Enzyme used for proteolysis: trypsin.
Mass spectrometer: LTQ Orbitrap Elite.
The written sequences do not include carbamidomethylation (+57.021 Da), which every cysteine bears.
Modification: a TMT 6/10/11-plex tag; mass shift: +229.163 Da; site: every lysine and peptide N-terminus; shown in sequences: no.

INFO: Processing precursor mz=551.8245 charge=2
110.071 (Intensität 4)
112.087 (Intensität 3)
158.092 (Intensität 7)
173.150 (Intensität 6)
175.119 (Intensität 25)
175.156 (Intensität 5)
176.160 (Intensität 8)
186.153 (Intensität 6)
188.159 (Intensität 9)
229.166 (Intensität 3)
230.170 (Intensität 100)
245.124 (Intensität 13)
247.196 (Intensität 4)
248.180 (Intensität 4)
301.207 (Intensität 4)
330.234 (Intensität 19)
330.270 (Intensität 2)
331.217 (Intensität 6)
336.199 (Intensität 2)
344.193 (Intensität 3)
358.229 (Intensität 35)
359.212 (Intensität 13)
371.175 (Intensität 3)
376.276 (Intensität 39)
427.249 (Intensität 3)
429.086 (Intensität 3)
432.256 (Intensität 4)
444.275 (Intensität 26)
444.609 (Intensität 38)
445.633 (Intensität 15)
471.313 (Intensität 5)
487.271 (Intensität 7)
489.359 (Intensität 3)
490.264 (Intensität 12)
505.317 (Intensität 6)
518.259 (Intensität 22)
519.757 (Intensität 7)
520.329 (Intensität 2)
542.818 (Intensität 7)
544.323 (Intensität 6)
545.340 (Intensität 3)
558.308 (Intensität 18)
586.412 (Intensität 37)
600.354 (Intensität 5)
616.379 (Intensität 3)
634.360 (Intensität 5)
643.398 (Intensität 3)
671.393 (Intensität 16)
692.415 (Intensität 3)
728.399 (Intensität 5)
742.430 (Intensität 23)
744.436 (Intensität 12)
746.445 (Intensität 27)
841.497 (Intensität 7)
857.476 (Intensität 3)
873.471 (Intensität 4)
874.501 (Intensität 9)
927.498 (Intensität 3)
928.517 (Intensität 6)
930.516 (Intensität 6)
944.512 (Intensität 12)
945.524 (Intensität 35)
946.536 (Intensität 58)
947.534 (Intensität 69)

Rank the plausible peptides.
EQALAVSR
Match confidence: 99%
Lower-ranked matches: none

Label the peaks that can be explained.
y1 = 175.119, y4 = 432.256, y5 = 545.340, y6 = 616.379, y7 = 744.436, b1 = 359.212, b2 = 487.271, b3 = 558.308, b4 = 671.393, b5 = 742.430, b6 = 841.497, y1-NH3 = 158.092, y2-NH3 = 245.124, y3-NH3 = 344.193, a1 = 331.217, a4 = 643.398, precursor-H2O(2+) = 542.818, imm. R-NH3 = 112.087, intact tag = 230.170

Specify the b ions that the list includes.
b1, b2, b3, b4, b5 and b6.

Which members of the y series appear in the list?
y1, y4, y5, y6 and y7.

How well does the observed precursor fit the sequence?
Since the calculated m/z is 551.8245, the error works out to -0.1 ppm.